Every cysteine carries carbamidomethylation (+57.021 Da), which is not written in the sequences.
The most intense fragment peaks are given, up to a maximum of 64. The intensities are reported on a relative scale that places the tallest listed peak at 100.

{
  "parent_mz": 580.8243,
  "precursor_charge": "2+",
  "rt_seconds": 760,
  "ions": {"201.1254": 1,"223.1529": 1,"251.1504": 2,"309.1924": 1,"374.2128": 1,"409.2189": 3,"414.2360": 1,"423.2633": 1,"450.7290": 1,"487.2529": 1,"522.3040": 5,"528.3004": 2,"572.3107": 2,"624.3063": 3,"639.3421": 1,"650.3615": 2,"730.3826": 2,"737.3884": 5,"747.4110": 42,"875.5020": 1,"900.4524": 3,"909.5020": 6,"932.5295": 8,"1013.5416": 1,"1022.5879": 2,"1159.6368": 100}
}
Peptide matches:
  DIGKPQIAYR (high)
Modifications: none | Calculated mass: 1159.6350 Da | Precursor mass error: -0.8 ppm | Intensity explained: 35% | Backbone bonds with an ion: 6 of 9 | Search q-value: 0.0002 | Species: Akkermansia muciniphila | Neutral mass: 1159.634 Da | Cleavage: one end was not made by the enzyme
Labelled peaks:
y3	409.2189
y4	522.3040
y5	650.3615
y6	747.4110
y6++	374.2128
y7	875.5020
y8	932.5295
b4	414.2360
b6	639.3421
y6-NH3	730.3826
a2	201.1254
p-NH3++	572.3107

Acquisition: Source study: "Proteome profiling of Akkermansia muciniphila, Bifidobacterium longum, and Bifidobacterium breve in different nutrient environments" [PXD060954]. Species sampled: Akkermansia muciniphila ATCC BAA-835. Proteolytic enzyme: trypsin. The experiment used timsTOF Pro as its mass spectrometer.